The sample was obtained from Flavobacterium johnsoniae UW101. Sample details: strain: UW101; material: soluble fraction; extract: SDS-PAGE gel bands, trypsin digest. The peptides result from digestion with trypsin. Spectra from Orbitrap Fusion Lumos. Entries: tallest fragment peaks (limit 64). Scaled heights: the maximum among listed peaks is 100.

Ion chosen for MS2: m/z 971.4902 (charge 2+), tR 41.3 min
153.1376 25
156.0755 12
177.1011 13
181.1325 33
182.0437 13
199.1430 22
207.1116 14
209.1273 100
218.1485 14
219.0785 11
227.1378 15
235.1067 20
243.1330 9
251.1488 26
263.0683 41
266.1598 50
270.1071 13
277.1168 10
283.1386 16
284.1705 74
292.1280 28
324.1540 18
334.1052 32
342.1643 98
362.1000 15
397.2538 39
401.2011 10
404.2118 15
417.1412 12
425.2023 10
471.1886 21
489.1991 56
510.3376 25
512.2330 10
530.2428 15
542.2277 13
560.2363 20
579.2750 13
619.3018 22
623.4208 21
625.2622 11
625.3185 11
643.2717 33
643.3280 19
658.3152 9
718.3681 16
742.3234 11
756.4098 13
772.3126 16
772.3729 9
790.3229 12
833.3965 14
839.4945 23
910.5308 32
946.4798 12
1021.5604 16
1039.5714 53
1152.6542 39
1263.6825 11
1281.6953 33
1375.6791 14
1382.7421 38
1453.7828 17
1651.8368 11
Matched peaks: y2 (284.1705) | y3 (397.2538) | y4 (510.3376) | y5 (623.4208) | y7 (839.4945) | y8 (910.5308) | y9 (1039.5714) | y10 (1152.6542) | y11 (1281.6953) | y12 (1382.7421) | y13 (1453.7828) | b2 (227.1378) | b3 (342.1643) | b4 (489.1991) | b5 (560.2363) | b7 (790.3229) | y2-H2O (266.1598) | y9-H2O (1021.5604) | y11-H2O (1263.6825) | y15-CH4SO (1651.8368) | b2-H2O (209.1273) | b3-H2O (324.1540) | b4-CH4SO (425.2023) | b4-H2O (471.1886) | b5-H2O (542.2277) | b6-H2O (643.2717) | b7-H2O (772.3126) | a2 (199.1430) | int(M(+15.99)A) (219.0785) | int(EI) (243.1330) | int(LH) (251.1488) | int(DM(+15.99)) (263.0683) | int(ADM(+15.99)) (334.1052) | int(IEAS) (401.2011)
Sequences that fit:
#1 (+42.01)-LADM(+15.99)ATEIEASELLLHK (80%)
#2 none of these (20%)
Observed mass: 1940.966 Da